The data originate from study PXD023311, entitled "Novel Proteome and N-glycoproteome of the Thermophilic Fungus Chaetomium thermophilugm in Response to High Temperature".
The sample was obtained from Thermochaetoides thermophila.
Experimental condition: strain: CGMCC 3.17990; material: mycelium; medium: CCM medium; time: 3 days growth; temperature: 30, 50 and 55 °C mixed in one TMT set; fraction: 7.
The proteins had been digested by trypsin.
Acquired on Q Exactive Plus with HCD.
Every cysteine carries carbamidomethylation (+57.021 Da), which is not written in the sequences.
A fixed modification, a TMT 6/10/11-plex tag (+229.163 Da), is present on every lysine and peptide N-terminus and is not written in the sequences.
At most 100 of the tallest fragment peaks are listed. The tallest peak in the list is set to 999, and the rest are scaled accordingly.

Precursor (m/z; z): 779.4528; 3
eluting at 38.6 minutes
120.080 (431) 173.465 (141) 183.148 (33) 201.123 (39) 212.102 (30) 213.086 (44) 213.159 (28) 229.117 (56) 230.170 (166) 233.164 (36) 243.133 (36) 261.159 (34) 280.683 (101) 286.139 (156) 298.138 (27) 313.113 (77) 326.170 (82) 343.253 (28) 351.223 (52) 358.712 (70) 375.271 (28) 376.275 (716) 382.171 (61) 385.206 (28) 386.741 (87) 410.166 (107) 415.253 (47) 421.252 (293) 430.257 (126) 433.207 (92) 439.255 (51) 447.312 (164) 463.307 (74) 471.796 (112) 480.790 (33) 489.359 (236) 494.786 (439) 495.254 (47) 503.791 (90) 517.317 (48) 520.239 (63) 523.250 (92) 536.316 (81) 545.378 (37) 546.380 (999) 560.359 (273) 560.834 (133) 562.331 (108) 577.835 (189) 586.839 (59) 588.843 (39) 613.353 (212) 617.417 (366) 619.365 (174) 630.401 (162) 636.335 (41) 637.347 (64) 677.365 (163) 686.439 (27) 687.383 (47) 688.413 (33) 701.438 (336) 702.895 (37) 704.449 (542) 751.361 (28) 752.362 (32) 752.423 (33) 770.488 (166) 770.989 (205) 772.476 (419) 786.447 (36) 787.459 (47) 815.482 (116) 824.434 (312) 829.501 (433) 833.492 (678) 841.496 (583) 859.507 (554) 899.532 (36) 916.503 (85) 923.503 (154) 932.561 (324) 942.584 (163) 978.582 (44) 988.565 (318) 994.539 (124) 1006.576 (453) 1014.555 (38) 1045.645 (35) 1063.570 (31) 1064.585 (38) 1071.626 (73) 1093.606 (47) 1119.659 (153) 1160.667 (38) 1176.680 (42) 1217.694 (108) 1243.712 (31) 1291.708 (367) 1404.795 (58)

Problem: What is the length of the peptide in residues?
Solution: Its length is 19 residues.

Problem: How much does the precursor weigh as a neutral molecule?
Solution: 2335.337 Da [(m/z − 1.00728) × 3].

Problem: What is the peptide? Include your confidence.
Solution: ISSLAASFIGDLVESAGLK - 0.99

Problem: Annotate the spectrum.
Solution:
ion	m/z
y1 +K	376.275
y2 +L	489.359
y3 +G	546.380
y4 +A	617.417
y5 +S	704.449
y6 +E	833.492
y7 +V	932.561
y8 +L	1045.645
y9 +D	1160.667
y10 +G	1217.694
b1 +I	343.253
b3 +SS	517.317
b4 +L	630.401
b5 +A	701.438
b6 +A	772.476
b7 +S	859.507
b8 +F	1006.576
b9 +I	1119.659
b10 +G	1176.680
b11 +D	1291.708
b12 +L	1404.795
y5-18	686.439
y6-18	815.482
b7-18	841.496
b8-18	988.565
a8	978.582
internal SL	201.123
internal LV	213.159
internal DL	229.117
internal FI-28	233.164
internal FI	261.159
internal IGD	286.139
internal GDLV	385.206
internal FIGD	433.207
imm. F	120.080
whole tag	230.170

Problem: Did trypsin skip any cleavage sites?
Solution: None present.

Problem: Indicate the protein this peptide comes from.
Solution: Phosphoacetylglucosamine mutase (CTHT_0052760, G0SDR9, Chaetomium thermophilum), residues 312 to 330.